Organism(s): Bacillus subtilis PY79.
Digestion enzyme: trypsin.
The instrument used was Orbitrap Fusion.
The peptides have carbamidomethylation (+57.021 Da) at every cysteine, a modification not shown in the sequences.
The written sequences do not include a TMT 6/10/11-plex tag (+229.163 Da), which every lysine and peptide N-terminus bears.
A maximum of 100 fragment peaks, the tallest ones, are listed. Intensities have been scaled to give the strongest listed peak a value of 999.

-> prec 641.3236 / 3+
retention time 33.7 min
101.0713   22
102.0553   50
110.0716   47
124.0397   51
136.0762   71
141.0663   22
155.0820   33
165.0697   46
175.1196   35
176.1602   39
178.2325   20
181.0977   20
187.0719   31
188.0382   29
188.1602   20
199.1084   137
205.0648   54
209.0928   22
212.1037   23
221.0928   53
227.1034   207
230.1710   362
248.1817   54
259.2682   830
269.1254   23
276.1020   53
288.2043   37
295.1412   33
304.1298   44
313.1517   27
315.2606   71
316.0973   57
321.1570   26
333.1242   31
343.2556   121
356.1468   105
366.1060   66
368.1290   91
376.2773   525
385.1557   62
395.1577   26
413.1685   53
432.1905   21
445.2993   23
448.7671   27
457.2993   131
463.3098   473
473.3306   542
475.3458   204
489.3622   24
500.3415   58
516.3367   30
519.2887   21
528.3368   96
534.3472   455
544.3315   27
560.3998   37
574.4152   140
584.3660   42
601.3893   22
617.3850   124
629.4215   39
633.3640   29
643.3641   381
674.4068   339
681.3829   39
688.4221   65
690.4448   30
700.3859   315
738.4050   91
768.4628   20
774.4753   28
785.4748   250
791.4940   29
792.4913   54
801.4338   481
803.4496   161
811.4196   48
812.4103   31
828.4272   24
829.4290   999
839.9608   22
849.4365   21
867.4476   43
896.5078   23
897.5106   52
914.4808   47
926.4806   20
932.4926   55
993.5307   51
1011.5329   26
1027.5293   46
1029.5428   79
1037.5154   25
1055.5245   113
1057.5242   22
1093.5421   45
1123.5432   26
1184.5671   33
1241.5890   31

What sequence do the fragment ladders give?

The precursor ion at m/z 641.3236 carries charge 3+, so its neutral mass is 1920.949 Da.

y series, reading in from the C-terminus, initial value water plus a proton (19.018):
y1 376.2773: +357.2595 = K(+229.16)
y2 463.3098: +87.0325 = S
y3 534.3472: +71.0374 = A
y4 681.3829: +147.0357 = M(+15.99)
y5 738.4050: +57.0221 = G
y6 867.4476: +129.0426 = E
y8 1093.5421: +226.0945 = tentatively E + P, order unknown
Last y ion to MH+: 828.41 = an unresolved gap

For the b series, read from the N-terminus and start from a proton (1.007):
b1 343.2556: +342.2483 = L/I with the terminal +229.16
b2 457.2993: +114.0437 = N
b3 528.3368: +71.0375 = A
b4 643.3641: +115.0273 = D
b5 700.3859: +57.0218 = G
b6 829.4290: +129.0431 = E
b7 926.4806: +97.0516 = P
b8 1055.5245: +129.0439 = E
b9 1184.5671: +129.0426 = E
b10 1241.5890: +57.0219 = G

The peptide comes out as INADGEPEEGM(ox)ASK, calculated mass 1920.950 Da. The steps do not tell L from I, so the letters chosen there are not shown by the ladders.

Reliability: 0.99
Labelled peaks: immonium E at 102.06; int. AD at 187.07; int. EP-CO at 199.11; int. GM(ox) at 205.06; int. EP-H2O at 209.09; int. EP at 227.10; cleaved tag at 230.17; int. GM(ox)A at 276.10; a1+ at 315.26; b1+ at 343.26; int. EPE at 356.15; y1+ at 376.28; int. GEPE at 413.17; y2-H2O+ at 445.30; b2+ at 457.30; y2+ at 463.31; a3+ at 500.34; y3-H2O+ at 516.34; b3+ at 528.34; y3+ at 534.35; y4-CH4SO+ at 617.39; b4+ at 643.36; y5-CH4SO+ at 674.41; y4+ at 681.38; b5+ at 700.39; y5+ at 738.41; a6+ at 801.43; y6-CH4SO+ at 803.45; b6-H2O+ at 811.42; b6+ at 829.43; y6-H2O+ at 849.44; y6+ at 867.45; b7+ at 926.48; y7-CH4SO+ at 932.49; a8+ at 1027.53; y8-CH4SO+ at 1029.54; b8-H2O+ at 1037.52; b8+ at 1055.52; y8+ at 1093.54; b9+ at 1184.57; b10+ at 1241.59